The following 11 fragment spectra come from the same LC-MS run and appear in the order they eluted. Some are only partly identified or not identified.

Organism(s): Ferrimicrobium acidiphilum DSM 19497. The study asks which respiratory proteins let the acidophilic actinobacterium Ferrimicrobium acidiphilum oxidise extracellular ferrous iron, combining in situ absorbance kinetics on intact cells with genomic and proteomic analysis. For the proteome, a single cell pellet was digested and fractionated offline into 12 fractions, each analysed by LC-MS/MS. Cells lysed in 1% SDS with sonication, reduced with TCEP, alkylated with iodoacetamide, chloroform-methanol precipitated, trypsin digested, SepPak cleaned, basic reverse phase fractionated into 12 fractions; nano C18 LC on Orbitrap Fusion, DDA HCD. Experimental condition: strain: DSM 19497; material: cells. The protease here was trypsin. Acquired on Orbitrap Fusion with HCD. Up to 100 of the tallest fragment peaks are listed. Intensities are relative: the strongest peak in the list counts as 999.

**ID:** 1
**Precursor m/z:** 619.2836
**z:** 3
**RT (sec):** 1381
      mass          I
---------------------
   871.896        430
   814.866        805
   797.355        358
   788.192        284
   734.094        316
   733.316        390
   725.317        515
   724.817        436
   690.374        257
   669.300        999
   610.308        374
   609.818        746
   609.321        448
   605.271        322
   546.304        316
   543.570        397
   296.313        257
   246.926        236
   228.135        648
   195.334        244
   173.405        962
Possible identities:
  INYQGASGNENFNKYH [90%]
Theoretical neutral mass: 1854.8285 Da
Precursor mass error: +0.2 ppm
Matched peaks:
605.271 → y10²⁺
669.300 → y12²⁺
733.316 → y13²⁺
814.866 → y14²⁺
871.896 → y15²⁺
228.135 → b2
724.817 → y13-NH3²⁺
725.317 → y13-NH3²⁺ 13C

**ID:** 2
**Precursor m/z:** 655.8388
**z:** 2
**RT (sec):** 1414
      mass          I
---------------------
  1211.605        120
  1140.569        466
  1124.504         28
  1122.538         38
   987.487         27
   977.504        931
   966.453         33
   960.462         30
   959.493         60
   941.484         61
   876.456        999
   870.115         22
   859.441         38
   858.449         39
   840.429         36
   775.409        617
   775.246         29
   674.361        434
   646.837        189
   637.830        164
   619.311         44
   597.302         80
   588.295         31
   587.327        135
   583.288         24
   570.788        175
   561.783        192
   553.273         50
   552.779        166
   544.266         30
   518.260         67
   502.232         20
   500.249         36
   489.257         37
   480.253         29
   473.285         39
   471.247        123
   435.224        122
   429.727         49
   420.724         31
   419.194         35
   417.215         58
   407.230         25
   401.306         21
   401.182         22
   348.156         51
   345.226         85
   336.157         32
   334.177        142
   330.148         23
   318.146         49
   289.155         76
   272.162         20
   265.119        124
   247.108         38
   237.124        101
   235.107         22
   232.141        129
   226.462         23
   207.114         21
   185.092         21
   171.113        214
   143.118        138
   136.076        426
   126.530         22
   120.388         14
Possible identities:
  VAYTTTSNQLGR [99%]
Theoretical neutral mass: 1309.6626 Da
Precursor mass error: +0.3 ppm
Matched peaks:
232.141 → y2
345.226 → y3
473.285 → y4
587.327 → y5
674.361 → y6
775.409 → y7
876.456 → y8
977.504 → y9
489.257 → y9²⁺
1140.569 → y10
570.788 → y10²⁺
1211.605 → y11
171.113 → b2
334.177 → b3
435.224 → b4
966.453 → b9
858.449 → y8-H2O
429.727 → y8-H2O²⁺
959.493 → y9-H2O
480.253 → y9-H2O²⁺
561.783 → y10-H2O²⁺
597.302 → y11-H2O²⁺
417.215 → b4-H2O
518.260 → b5-H2O
619.311 → b6-H2O
143.118 → a2
407.230 → a4
646.837 → parent-H2O²⁺
207.114 → int(AY-CO)
235.107 → int(AY)
237.124 → int(YT-CO)
247.108 → int(YT-H2O)
265.119 → int(YT)
318.146 → int(AYT-H2O)
336.157 → int(AYT)
136.076 → Y immonium

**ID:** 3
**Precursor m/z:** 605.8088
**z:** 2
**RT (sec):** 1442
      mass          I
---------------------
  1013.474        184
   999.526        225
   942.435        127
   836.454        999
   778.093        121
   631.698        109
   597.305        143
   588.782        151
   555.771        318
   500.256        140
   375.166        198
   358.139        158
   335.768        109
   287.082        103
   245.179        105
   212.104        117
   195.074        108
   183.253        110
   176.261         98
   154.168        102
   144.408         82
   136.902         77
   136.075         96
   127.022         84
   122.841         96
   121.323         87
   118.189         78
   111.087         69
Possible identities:
  NPYPYSVTAAK [40%]
Matched peaks:
836.454 → y8
999.526 → y9
500.256 → y9²⁺
212.104 → b2
375.166 → b3
195.074 → b2-NH3
358.139 → b3-NH3
597.305 → parent-NH3²⁺
136.075 → Y immonium

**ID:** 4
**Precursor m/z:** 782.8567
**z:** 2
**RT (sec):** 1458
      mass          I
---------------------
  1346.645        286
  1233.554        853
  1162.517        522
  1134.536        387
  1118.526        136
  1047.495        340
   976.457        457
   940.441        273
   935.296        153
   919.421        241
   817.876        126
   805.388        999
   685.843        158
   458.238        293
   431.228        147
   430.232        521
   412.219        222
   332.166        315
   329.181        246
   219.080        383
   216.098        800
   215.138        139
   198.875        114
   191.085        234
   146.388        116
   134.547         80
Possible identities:
  M(+15.99)ALADAGNPSYPADR [99%]
Theoretical neutral mass: 1563.6988 Da
Precursor mass error: +0.1 ppm
Matched peaks:
458.238 → y4
805.388 → y7
919.421 → y8
976.457 → y9
1047.495 → y10
1162.517 → y11
1233.554 → y12
1346.645 → y13
219.080 → b2
332.166 → b3
191.085 → a2

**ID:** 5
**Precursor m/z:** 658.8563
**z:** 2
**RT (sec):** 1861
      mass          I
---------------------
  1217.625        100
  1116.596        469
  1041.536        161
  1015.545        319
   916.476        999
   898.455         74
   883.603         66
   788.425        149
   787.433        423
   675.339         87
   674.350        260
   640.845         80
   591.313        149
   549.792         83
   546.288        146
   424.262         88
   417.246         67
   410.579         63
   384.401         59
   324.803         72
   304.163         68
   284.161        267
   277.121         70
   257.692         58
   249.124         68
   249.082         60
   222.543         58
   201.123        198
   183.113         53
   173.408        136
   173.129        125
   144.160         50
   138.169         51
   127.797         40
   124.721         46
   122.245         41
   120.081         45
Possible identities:
  VTTVQ(+0.98)LQELQ(+0.98)R [95%]
Theoretical neutral mass: 1315.6983 Da
Precursor mass error: -0.2 ppm
Matched peaks:
304.163 → y2
417.246 → y3
546.288 → y4
674.350 → y5
787.433 → y6
916.476 → y7
1015.545 → y8
1116.596 → y9
1217.625 → y10
201.123 → b2
898.455 → y7-H2O
549.792 → y9-H2O²⁺
183.113 → b2-H2O
284.161 → b3-H2O
173.129 → a2

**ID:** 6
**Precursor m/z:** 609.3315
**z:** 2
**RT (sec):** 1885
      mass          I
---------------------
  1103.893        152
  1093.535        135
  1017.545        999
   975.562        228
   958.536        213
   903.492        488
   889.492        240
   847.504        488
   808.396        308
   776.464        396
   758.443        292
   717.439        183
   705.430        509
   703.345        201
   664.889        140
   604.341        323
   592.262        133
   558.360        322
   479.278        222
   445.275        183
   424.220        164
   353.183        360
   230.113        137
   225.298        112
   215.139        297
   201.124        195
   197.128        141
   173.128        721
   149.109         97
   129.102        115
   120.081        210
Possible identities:
  TVGAMAELVAAGK [90%]
Theoretical neutral mass: 1216.6486 Da
Precursor mass error: -0.1 ppm
Matched peaks:
445.275 → y5
558.360 → y6
758.443 → y8
889.492 → y9
1017.545 → y11
201.124 → b2
129.102 → y1-H2O
173.128 → a2

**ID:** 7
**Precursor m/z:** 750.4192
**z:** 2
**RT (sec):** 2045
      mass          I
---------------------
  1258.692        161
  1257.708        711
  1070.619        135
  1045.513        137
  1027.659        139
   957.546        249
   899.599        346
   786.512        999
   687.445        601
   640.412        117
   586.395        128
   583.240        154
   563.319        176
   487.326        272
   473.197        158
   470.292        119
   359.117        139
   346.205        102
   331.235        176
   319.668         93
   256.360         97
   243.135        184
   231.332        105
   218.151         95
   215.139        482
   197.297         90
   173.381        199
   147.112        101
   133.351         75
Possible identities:
  LQ(+0.98)N(+0.98)DQIVTVGVLAK [95%]
Theoretical neutral mass: 1498.8243 Da
Precursor mass error: -0.3 ppm
Matched peaks:
147.112 → y1
218.151 → y2
331.235 → y3
487.326 → y5
586.395 → y6
687.445 → y7
786.512 → y8
899.599 → y9
1027.659 → y10
1257.708 → y12
243.135 → b2
583.240 → b5-H2O
215.139 → a2

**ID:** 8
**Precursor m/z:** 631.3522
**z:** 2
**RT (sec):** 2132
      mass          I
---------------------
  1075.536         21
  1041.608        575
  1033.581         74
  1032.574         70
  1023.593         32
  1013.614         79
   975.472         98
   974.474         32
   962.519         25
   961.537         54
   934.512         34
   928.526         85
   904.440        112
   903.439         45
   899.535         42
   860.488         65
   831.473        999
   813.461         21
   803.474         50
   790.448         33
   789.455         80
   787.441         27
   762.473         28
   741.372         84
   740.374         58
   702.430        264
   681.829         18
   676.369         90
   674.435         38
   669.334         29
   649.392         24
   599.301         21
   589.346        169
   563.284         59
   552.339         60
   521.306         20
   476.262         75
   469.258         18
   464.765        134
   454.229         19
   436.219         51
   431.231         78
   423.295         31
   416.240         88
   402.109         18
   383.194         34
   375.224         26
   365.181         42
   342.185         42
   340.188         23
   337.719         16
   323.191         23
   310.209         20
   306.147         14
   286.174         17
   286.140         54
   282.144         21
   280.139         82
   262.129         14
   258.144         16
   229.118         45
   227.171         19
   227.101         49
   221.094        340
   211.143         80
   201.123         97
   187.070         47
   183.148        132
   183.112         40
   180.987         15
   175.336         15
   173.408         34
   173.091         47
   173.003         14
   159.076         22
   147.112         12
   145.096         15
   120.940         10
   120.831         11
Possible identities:
  AAHPVLLEPIMA [99%]
Theoretical neutral mass: 1260.6900 Da
Precursor mass error: -0.1 ppm
Matched peaks:
221.094 → y2
431.231 → y4
280.139 → b3
476.262 → b5
589.346 → b6
702.430 → b7
831.473 → b8
416.240 → b8²⁺
928.526 → b9
464.765 → b9²⁺
1041.608 → b10
521.306 → b10²⁺
262.129 → b3-H2O
286.174 → b6-H2O²⁺
813.461 → b8-H2O
1023.593 → b10-H2O
674.435 → a7
803.474 → a8
1013.614 → a10
183.148 → int(PI-CO)
211.143 → int(PI)
227.101 → int(EP)
340.188 → int(LEP)
342.185 → int(PIM)
423.295 → int(PVLL)
552.339 → int(PVLLE)
649.392 → int(PVLLEP)

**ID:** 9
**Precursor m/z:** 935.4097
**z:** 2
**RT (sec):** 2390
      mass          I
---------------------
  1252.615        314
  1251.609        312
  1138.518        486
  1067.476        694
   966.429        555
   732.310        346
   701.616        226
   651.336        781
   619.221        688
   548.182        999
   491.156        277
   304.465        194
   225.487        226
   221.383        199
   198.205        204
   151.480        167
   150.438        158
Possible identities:
  C(+39.99)FEAGALATGASC(+57.02)TISDR [35%]
Matched peaks:
966.429 → y9
1067.476 → y10
1138.518 → y11
1251.609 → y12
491.156 → b4
548.182 → b5
619.221 → b6
732.310 → b7
1252.615 → y12 13C

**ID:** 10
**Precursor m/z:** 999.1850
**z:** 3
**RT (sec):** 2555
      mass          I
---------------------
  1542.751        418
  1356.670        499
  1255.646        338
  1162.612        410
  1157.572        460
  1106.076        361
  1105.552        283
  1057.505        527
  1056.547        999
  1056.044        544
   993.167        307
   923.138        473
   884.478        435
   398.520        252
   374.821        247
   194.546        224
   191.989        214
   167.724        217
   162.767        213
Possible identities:
  LDEEGKLVGELGVLSVADIKETYETMR selected as M+1 [60%]
Matched peaks:
1057.505 → y8
1356.670 → y11
1542.751 → y13
1056.044 → y19²⁺
884.478 → b8
993.167 → parent-NH3³⁺
1056.547 → y19²⁺ 13C

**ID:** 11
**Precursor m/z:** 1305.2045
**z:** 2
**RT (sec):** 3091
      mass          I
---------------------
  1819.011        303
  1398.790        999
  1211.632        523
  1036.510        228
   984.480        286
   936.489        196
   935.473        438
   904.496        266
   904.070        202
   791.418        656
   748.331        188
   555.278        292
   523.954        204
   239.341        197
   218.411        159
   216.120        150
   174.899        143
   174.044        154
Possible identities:
  INSEGAQVGELLPVGQILPTSTSVSL [60%]
Matched peaks:
791.418 → y8
904.496 → y9
1398.790 → y14
1211.632 → b12
1819.011 → b18